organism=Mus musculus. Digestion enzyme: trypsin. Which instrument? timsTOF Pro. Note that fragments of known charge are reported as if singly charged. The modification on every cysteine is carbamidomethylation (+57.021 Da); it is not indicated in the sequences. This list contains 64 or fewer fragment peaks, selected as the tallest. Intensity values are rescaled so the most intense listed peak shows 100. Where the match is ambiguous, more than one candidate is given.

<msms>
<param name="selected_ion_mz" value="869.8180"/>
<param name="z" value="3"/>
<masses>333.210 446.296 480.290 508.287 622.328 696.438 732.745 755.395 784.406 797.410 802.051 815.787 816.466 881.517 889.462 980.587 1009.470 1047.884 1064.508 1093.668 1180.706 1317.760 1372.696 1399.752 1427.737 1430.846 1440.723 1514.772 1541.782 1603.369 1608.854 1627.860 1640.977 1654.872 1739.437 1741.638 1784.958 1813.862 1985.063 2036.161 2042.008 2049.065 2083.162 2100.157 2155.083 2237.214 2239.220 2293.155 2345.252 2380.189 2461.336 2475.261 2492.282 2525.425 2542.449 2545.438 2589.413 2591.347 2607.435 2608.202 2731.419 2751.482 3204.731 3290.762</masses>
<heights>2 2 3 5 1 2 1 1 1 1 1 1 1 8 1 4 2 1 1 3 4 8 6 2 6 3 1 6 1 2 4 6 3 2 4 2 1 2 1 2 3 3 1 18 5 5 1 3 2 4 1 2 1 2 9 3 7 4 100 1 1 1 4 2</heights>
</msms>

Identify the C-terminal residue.
K (lysine).

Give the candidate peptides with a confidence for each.
SGLLHPQM(+15.99)SPLLHSLVGQHILSVK - 95%

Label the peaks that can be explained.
{"333.210": "y3", "446.296": "y4", "480.290": "a5", "508.287": "b5", "696.438": "y6", "881.517": "y8", "980.587": "y9", "1064.508": "b10", "1093.668": "y10", "1180.706": "y11", "1317.760": "y12", "1399.752": "a13", "1427.737": "b13", "1430.846": "y13", "1514.772": "b14", "1627.860": "b15", "1640.977": "y15", "1985.063": "b19-64", "2036.161": "y19-64", "2049.065": "b19", "2100.157": "y19", "2237.214": "y20", "2345.252": "b22-17", "2461.336": "b23", "2607.435": "precursor"}